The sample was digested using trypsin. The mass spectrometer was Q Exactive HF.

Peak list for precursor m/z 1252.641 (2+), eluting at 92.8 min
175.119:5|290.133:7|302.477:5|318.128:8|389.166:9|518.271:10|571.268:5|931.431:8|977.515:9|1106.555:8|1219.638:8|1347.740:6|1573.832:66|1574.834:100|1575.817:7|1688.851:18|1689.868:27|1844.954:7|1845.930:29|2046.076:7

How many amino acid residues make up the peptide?
The peptide has 23 residues.

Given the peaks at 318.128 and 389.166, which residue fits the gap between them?
Gap of 71.038 observed, consistent with residue mass 71.037 for alanine (A).

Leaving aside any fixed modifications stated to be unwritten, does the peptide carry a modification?
No modifications to list.

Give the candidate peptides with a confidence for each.
WMAASLGVDPEKIEFQAIASANR 90%

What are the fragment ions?
175.119 is y1+, 290.133 is a2+, 318.128 is b2+, 389.166 is b3+, 518.271 is y5+, 931.431 is b9+, 977.515 is y9+, 1106.555 is y10+, 1219.638 is y11+, 1347.740 is y12+, 1573.832 is y14+, 1574.834 is y14+ 13C, 1688.851 is y15+, 1689.868 is y15+ 13C, 1844.954 is y17+

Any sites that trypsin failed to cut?
1, located after K12.

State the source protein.
Glutamate ABC transporter substrate-binding protein (NMQ05_06635, A0ACD4BA15, Microbacterium maritypicum), residues 102 to 124 (not unique: other genes encoding it, 1).

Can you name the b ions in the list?
b2, b3 and b9.

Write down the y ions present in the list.
y1, y5, y9, y10, y11, y12, y14, y15 and y17.